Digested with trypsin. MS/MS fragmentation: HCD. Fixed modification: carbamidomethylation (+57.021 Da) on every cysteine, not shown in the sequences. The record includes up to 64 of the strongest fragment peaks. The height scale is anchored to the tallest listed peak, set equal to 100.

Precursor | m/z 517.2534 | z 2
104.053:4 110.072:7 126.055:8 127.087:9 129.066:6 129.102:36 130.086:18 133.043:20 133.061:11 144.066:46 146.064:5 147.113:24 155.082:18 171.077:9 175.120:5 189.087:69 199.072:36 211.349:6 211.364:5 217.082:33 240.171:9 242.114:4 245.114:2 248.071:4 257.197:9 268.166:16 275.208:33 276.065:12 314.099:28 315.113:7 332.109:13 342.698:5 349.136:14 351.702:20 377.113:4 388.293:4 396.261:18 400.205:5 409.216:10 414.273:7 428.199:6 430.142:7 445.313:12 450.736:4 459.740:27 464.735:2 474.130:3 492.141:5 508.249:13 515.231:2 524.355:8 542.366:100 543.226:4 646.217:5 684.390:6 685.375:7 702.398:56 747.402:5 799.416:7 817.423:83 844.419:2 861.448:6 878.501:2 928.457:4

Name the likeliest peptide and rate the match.
DTDCPGIKK
Estimated confidence: 99%
Other possibilities: none found

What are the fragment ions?
127.087 (internal PG-CO); 129.102 (y_1-H2O); 130.086 (y_1-NH3); 133.043 (Imm-C(cam)); 147.113 (y_1); 155.082 (internal PG); 189.087 (a_2); 199.072 (b_2-H2O); 217.082 (b_2); 248.071 (internal DC-CO); 257.197 (y_2-H2O); 268.166 (internal PGI); 275.208 (y_2); 276.065 (internal DC); 314.099 (b_3-H2O); 315.113 (internal CPG); 332.109 (b_3); 351.702 (y_6++); 377.113 (internal TDC); 388.293 (y_3); 396.261 (internal PGIK); 409.216 (y_7++); 428.199 (internal CPGI); 430.142 (internal DCPG); 445.313 (y_4); 450.736 (y_8-H2O++); 459.740 (y_8++); 474.130 (b_4-H2O); 492.141 (b_4); 508.249 (parent-H2O++); 542.366 (y_5); 646.217 (b_6); 685.375 (y_6-NH3); 702.398 (y_6); 799.416 (y_7-H2O); 817.423 (y_7)